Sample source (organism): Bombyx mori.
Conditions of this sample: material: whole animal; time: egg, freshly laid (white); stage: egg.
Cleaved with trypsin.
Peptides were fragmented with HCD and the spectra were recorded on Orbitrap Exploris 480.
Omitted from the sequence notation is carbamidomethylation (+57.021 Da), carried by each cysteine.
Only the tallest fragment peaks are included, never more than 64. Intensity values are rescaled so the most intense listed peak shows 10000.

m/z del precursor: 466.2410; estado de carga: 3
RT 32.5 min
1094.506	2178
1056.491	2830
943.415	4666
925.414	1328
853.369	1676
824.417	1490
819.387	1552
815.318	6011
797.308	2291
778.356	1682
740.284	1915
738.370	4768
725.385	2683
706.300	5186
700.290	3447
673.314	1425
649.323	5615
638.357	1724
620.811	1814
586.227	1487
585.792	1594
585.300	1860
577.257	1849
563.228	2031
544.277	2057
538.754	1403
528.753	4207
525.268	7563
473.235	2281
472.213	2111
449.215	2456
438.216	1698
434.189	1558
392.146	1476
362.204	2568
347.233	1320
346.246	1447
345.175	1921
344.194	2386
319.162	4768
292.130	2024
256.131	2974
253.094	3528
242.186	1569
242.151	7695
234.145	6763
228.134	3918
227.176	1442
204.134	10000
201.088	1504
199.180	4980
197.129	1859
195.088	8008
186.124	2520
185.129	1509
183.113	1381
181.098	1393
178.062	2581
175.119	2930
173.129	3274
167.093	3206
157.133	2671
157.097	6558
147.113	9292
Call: VGALLKDHEDN(deam)GK
Assignment confidence: firm, 99%
PTMs: deamidation on N11; Elemental formula: C59H97N17O22; Calculated mass: 1395.6994 Da; Precursor error: +1.3 ppm; Matched intensity: 42%; Protein match: DJ-1/PfpI domain-containing protein (100422789, A0A8R2GA95); Organism: Bombyx mori; Neutral mass: 1395.701 Da
Fragment matches:
147.113 y1
157.097 b2
186.124 y2-H2O
204.134 y2
228.134 b3
242.151 int GAL
319.162 y3
434.189 y4
472.213 y8(2+)
528.753 y9(2+)
563.228 y5
585.300 y10(2+)
620.811 y11(2+)
649.323 y12(2+)
700.290 y6
797.308 y7-H2O
815.318 y7
943.415 y8
1056.491 y9